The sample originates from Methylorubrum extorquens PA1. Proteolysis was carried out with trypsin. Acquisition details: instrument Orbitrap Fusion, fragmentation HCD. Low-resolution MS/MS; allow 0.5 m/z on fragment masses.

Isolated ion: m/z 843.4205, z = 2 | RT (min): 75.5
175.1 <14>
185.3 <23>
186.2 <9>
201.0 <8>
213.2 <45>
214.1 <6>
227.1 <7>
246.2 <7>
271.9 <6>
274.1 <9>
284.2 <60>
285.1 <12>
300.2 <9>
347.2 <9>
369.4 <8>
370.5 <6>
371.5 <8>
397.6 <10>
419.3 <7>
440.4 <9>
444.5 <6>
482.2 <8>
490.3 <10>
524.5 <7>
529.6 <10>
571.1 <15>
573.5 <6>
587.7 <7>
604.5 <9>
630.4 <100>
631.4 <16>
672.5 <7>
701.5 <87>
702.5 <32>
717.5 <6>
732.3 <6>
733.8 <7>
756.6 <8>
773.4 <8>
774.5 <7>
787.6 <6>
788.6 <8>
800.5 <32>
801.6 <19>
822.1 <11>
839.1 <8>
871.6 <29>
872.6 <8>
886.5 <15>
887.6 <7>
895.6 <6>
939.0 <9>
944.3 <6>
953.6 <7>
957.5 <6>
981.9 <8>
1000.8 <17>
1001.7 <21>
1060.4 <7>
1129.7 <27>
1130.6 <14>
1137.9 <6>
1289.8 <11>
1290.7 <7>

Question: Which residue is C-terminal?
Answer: R (arginine).

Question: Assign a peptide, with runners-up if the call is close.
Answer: {"LVALC[+57.0215]EEAVAPWGDR": "very strong, 99%"}

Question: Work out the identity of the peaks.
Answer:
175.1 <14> y1
185.3 <23> a2
186.2 <9> none
201.0 <8> none
213.2 <45> b2
214.1 <6> none
227.1 <7> none
246.2 <7> none
271.9 <6> none
274.1 <9> none
284.2 <60> b3
285.1 <12> none
300.2 <9> none
347.2 <9> y3
369.4 <8> a4
370.5 <6> none
371.5 <8> none
397.6 <10> b4
419.3 <7> none
440.4 <9> none
444.5 <6> none
482.2 <8> none
490.3 <10> none
524.5 <7> none
529.6 <10> a5
571.1 <15> none
573.5 <6> none
587.7 <7> none
604.5 <9> none
630.4 <100> y5
631.4 <16> y5 iso1
672.5 <7> none
701.5 <87> y6
702.5 <32> y6 iso1
717.5 <6> none
732.3 <6> none
733.8 <7> none
756.6 <8> none
773.4 <8> none
774.5 <7> none
787.6 <6> none
788.6 <8> none
800.5 <32> y7
801.6 <19> y7 iso1
822.1 <11> none
839.1 <8> none
871.6 <29> y8
872.6 <8> y8 iso1
886.5 <15> b8
887.6 <7> b8 iso1
895.6 <6> none
939.0 <9> none
944.3 <6> none
953.6 <7> none
957.5 <6> none
981.9 <8> none
1000.8 <17> y9
1001.7 <21> none
1060.4 <7> none
1129.7 <27> y10
1130.6 <14> y10 iso1
1137.9 <6> none
1289.8 <11> y11
1290.7 <7> y11 iso1

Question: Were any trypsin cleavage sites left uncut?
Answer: Zero.

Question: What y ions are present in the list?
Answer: y1, y3, y5, y6, y7, y8, y9, y10 and y11.

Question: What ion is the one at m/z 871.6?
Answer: m/z: 871.6 | Ion: y8 | Description: the last 8 residues (AVAPWGDR), charge 1+